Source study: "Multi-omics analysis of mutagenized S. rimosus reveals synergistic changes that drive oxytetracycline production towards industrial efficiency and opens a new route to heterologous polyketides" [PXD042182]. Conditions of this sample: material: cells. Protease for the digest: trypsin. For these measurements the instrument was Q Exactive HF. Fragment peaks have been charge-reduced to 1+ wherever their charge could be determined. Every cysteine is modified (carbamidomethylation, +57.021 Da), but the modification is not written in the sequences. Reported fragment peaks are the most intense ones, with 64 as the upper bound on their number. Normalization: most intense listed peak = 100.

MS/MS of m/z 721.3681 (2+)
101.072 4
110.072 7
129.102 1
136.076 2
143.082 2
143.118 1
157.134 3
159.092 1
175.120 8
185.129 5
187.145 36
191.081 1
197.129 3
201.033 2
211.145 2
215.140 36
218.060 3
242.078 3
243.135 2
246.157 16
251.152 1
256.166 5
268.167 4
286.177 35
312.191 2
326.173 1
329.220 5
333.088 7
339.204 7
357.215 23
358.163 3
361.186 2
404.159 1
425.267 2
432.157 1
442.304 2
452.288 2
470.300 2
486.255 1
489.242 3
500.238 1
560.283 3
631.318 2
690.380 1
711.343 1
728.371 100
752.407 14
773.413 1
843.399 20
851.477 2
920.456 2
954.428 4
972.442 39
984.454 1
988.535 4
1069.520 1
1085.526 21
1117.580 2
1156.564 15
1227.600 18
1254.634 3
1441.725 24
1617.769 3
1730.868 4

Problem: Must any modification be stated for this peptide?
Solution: No modification to report.

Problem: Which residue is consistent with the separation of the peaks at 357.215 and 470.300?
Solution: Peak-to-peak difference 113.085; matches leucine or isoleucine (L/I), residue mass 113.084.

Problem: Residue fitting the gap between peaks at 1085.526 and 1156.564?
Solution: Subtraction gives 71.038, which matches the residue mass of alanine (A) (71.037).

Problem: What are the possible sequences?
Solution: TLAAIEDPAAQDAR, very high, 99%

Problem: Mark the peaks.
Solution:
- Imm-Q, 101.072
- int AA, 143.082
- int LA-CO, 157.134
- y1, 175.120
- int LA, 185.129
- a2, 187.145
- b2-H2O, 197.129
- b2, 215.140
- int IE, 243.135
- y2, 246.157
- int LAA, 256.166
- b3-H2O, 268.167
- b3, 286.177
- a4, 329.220
- b4-H2O, 339.204
- b4, 357.215
- int IED, 358.163
- y3, 361.186
- a5, 442.304
- b5-H2O, 452.288
- b5, 470.300
- y4, 489.242
- y5, 560.283
- y6, 631.318
- y7-NH3, 711.343
- y7, 728.371
- y8, 843.399
- y9-H2O, 954.428
- y9, 972.442
- y10, 1085.526
- y11, 1156.564
- y12, 1227.600
- p, 1441.725

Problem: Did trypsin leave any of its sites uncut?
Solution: No, none.